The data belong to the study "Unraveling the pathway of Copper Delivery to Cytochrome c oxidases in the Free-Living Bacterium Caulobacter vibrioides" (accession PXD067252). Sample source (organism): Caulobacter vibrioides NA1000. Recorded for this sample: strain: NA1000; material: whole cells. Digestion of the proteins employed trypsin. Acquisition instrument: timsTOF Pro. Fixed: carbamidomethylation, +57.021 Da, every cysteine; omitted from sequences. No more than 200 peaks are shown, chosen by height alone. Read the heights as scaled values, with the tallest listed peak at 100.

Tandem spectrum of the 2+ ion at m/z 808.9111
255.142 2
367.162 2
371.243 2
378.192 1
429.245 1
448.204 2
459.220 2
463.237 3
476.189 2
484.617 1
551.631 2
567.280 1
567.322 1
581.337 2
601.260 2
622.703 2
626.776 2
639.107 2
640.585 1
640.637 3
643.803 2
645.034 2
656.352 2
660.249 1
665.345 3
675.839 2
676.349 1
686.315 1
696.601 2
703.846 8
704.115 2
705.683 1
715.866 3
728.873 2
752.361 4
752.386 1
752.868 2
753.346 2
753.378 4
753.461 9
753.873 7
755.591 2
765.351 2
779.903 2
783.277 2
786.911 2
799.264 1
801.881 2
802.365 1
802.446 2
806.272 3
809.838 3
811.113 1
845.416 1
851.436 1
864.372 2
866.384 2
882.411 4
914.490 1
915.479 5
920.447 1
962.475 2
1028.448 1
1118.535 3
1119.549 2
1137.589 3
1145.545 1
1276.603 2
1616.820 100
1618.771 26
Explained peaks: 371.24 y3 +PVR | 753.46 y7 | 1137.59 y10 +SHC | 703.85 y13(2+) +GPD | 752.39 y14(2+) +P | 567.28 b6 | 864.37 b8 +HC | 1145.55 b11 +PAL | 1616.82 p
Candidates:
1) LPGPDSHCPALTPVR (90%)
Monoisotopic mass: 1615.8141 Da
Precursor mass error: -4.0 ppm
Matched intensity: 46%
Backbone bonds with an ion: 7 of 14
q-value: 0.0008